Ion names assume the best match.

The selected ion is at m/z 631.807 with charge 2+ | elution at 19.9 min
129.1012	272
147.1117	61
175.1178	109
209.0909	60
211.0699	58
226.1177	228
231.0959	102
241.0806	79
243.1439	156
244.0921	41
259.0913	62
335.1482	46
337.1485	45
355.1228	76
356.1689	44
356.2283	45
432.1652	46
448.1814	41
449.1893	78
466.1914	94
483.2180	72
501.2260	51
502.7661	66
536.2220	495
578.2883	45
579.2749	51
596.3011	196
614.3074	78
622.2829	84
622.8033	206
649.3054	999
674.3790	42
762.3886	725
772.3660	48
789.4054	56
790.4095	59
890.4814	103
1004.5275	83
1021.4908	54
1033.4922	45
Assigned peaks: 175.1178 y1 +R, 335.1482 y2 +C(cam), 449.1893 y3 +N, 536.2220 y4 +S, 649.3054 y5 +I, 762.3886 y6 +I, 890.4814 y7 +K, 1004.5275 y8 +N, 502.7661 y8++, 259.0913 b2 +EE, 501.2260 b4 +NK, 614.3074 b5 +I, 432.1652 y3-NH3, 241.0806 b2-H2O, 355.1228 b3-H2O, 483.2180 b4-H2O, 596.3011 b5-H2O, 231.0959 a2, 622.8033 parent-H2O++, 243.1439 NK internal, 244.0921 EN internal, 356.2283 NKI internal
Best hit: EENKIISNC(cam)R
Assignment confidence: confident
Next best: none in contention
Modified residues: carbamidomethylation on C9 | Formula: C50H87N17O19S | Calculated monoisotopic mass: 1261.6085 Da | Bonds covered: 8 of 9 | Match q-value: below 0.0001 | Source protein: protein-glutamate methylesterase (Fjoh_3351, A5FEK1) | Position in protein: 2-11

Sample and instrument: The sample is from Flavobacterium johnsoniae UW101. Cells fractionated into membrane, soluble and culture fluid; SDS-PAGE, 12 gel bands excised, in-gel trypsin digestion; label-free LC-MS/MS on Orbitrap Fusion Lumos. Experimental condition: strain: UW101; material: soluble fraction; extract: SDS-PAGE gel bands, trypsin digest. Proteins were subjected to digestion with trypsin. The measurements were made on Orbitrap Fusion Lumos.